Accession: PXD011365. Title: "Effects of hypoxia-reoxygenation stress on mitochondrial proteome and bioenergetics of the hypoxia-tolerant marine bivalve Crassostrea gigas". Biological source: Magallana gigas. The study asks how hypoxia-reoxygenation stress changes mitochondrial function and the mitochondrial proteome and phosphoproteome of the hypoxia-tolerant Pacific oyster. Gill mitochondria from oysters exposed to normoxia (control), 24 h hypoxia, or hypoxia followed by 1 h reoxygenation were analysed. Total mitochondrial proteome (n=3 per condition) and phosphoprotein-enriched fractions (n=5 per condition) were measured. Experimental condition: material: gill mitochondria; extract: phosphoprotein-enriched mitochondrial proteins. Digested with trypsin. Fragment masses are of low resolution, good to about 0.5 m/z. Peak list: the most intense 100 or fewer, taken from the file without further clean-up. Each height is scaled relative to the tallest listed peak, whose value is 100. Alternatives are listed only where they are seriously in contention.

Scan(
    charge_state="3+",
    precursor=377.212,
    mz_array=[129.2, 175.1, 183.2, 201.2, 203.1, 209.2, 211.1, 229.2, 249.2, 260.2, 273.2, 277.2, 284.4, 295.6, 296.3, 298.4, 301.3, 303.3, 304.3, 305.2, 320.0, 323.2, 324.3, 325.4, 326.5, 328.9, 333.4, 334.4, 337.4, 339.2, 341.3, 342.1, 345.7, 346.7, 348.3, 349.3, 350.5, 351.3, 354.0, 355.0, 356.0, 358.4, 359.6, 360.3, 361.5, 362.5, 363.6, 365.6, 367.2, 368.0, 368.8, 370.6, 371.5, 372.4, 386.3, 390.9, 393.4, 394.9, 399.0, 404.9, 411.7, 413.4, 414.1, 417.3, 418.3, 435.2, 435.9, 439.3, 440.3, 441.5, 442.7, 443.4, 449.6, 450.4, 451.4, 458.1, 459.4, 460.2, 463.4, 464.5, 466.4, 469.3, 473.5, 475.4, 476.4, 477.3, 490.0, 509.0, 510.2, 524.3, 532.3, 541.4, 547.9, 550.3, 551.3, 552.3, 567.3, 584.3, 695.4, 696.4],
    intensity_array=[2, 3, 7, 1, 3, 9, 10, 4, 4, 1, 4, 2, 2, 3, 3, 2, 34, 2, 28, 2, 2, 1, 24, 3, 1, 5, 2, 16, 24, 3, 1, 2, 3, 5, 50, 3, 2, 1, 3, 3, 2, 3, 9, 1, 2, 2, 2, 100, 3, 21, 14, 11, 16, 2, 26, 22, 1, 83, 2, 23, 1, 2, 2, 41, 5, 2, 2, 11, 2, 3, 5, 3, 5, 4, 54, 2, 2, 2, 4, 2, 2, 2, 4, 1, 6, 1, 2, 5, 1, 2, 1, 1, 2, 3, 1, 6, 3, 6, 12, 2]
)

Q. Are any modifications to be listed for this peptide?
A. No, nothing to report.

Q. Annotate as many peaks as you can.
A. 175.1 (y1), 209.2 (y3^2), 211.1 (b2-H2O), 301.3 (y7^3), 304.3 (y2), 324.3 (b3-H2O), 334.4 (y8^3), 337.4 (y5^2), 348.3 (b6-H2O^2), 371.5 (p-H2O^3), 394.9 (y6^2), 404.9 (b7-H2O^2), 417.3 (y3), 418.3 (y3 13C), 451.4 (y7^2), 695.4 (b6-H2O), 696.4 (b6-H2O 13C)

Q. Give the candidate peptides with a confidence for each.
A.
- EVLDKQIER: 0.99

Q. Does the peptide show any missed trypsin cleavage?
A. 1 missed: after K5.

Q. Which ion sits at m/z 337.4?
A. Peak m/z 337.4 -> y5^2: the last 5 residues (KQIER), charge 2+.

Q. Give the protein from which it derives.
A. Tetraspanin (A0A8W8NIE7), residues 121 to 129.